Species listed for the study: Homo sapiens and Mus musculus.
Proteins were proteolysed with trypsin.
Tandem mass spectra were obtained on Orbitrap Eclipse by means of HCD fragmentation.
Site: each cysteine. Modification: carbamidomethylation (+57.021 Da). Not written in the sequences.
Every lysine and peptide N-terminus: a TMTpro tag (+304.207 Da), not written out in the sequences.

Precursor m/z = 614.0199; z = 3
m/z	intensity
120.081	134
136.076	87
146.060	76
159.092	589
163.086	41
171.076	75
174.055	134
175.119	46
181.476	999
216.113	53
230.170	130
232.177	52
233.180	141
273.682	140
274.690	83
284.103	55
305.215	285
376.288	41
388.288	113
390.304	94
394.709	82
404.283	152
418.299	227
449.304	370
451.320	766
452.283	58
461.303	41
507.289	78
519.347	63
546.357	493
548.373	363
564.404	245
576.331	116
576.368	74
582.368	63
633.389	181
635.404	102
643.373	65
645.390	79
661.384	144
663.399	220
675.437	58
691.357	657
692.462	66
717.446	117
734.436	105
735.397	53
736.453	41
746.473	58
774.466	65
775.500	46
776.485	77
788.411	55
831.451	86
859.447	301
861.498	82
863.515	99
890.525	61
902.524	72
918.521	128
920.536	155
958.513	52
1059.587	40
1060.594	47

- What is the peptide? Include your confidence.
  IQM[+15.9949]INGSDLPK
Assignment confidence: 0.95
Not ruled out: none close

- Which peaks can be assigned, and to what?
  451.320: y1; 546.357: b2; 548.373: y2; 305.215: tag ion; 418.299: b1; 863.515: y5; 390.304: a1; 274.690: y2^2; 776.485: y4